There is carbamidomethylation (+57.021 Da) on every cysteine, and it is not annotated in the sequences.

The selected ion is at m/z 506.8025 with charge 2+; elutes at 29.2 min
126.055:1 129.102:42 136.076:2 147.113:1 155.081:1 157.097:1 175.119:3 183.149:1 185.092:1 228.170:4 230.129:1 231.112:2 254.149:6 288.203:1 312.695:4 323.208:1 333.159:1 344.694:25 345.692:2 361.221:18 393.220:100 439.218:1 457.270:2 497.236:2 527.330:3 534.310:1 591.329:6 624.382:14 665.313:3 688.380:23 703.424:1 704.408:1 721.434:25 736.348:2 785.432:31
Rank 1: VKPPGVM[Oxidation]IR
How sure: 0.99
Competing matches: none found
Modified residues: oxidation on M7
Chemical formula: C45H81N13O11S
Precursor mass error: +0.5 ppm
Bond coverage: 7 of 8
Assignments: 175.119 y1+, 288.203 y2+, 534.310 y4+, 591.329 y5+, 688.380 y6+, 344.694 y6++, 785.432 y7+, 393.220 y7++, 457.270 y8++, 228.170 b2+, 527.330 y5-CH4SO+, 624.382 y6-CH4SO+, 312.695 y6-CH4SO++, 721.434 y7-CH4SO+, 361.221 y7-CH4SO++, 129.102 GV-CO internal, 155.081 PG internal, 157.097 GV internal, 254.149 PGV internal, 323.208 KPP internal

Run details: Source species: Homo sapiens. Digestion protease: trypsin. Spectra were acquired by HCD fragmentation.